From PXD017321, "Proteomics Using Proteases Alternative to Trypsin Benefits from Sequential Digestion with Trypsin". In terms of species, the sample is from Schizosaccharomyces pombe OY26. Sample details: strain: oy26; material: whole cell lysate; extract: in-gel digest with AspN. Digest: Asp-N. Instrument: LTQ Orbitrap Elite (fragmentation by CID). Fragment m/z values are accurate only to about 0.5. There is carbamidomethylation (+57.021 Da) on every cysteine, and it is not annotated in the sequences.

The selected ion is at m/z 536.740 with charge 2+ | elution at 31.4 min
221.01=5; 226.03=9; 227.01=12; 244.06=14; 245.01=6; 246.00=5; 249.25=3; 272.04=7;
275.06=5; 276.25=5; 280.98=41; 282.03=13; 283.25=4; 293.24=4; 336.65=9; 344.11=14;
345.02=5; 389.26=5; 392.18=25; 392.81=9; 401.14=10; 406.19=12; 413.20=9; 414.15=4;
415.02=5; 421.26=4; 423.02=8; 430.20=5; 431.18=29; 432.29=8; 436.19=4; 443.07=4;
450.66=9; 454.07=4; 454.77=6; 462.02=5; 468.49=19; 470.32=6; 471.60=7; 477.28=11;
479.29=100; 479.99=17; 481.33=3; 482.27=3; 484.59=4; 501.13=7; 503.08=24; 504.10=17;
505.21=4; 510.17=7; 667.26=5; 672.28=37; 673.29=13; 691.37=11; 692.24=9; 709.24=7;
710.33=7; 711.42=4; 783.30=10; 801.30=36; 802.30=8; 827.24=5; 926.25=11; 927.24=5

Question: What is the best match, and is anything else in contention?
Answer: DGVEHECVK
Match probability: 99%

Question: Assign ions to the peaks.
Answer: y3 (406.19); y5 (672.28); y5++ (336.65); y6 (801.30); y7++ (450.66); y8++ (479.29); b3 (272.04); b4 (401.14); b6 (667.26); b7 (827.24); b8 (926.25); y6-H2O (783.30); y6-H2O++ (392.18); a3 (244.06); a5 (510.17); y5 isotope (673.29); y6 isotope (802.30); b8 isotope (927.24)

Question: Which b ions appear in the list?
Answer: b3, b4, b6, b7 and b8.

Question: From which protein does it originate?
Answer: Zinc-regulated transporter 1 (zrt1, O94639), residues 209 to 217.

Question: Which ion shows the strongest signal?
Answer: m/z 479.29 corresponds to y8++, i.e. the last 8 residues (GVEHECVK), charge 2+.

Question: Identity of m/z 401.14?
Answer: Assignment for m/z 401.14: b4, i.e. the first 4 residues (DGVE), charge 1+.